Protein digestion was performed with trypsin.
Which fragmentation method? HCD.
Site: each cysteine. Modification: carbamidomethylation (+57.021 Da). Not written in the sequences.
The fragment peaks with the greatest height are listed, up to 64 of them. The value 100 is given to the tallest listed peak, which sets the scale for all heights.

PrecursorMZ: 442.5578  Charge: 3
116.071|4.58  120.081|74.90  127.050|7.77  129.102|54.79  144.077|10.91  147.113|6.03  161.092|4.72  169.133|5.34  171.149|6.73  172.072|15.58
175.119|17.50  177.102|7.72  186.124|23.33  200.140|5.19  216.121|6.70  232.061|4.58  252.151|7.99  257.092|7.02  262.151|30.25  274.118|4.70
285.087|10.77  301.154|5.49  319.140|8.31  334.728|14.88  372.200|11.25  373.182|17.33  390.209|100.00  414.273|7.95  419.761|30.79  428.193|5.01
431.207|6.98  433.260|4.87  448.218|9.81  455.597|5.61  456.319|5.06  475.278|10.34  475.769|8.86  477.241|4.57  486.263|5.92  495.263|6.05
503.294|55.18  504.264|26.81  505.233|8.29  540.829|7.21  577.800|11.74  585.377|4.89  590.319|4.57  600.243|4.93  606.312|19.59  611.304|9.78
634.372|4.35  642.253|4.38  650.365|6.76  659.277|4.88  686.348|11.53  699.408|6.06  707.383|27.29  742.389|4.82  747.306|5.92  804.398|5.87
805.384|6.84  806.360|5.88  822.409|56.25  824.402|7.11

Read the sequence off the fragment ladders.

The precursor, m/z 442.5578 with charge state 3+, has neutral mass 1324.652 Da.

Take water plus a proton (19.018) as the start and read the y series from the C-terminus:
y1 175.119: +156.101 = R
y2 262.151: +87.032 = S
y3 390.209: +128.058 = Q
y4 503.294: +113.085 = L/I
y5 650.365: +147.071 = F
y6 707.383: +57.018 = G
y7 822.409: +115.026 = maybe D
The whole peptide (MH+) lies 503.25 above the last y ion, matching a gap, not read here

Series: b; read from: N-terminus; start: a proton (1.007):
b2 172.072: +171.065 = a gap (could be G + N, in either order)
b3 319.140: +147.068 = F

Across the two ladders, b 319.140 to the complement of y 822.409: 185.12 = a gap (could be G + K, in either order)

The steps fix [gap 171.065]F[gap 185.12][gap 115.026]GFLQSR, where a mass stands for residues that they leave open. Each L may be isoleucine.

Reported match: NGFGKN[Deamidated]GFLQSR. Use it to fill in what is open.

171.065: NG, 171.064 by calculation
185.12: GK, 185.116 by calculation
115.026: N[Deamidated], 115.027 by calculation
The whole peptide comes to 1324.652 Da, against 1324.652 measured.

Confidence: firm, 99%
Labelled peaks: 120.081 imm(F), 144.077 a(2), 172.072 b(2), 175.119 y(1), 186.124 int(GK), 252.151 y(4)²⁺, 262.151 y(2), 319.140 b(3), 372.200 y(3)-H2O, 373.182 y(3)-NH3, 390.209 y(3), 448.218 int(FGKN[Deamidated]), 486.263 y(4)-NH3, 495.263 y(9)-H2O²⁺, 503.294 y(4), 577.800 y(10)²⁺, 606.312 y(11)²⁺, 650.365 y(5), 659.277 b(7)-NH3, 707.383 y(6), 804.398 y(7)-H2O, 805.384 y(7)-NH3, 822.409 y(7)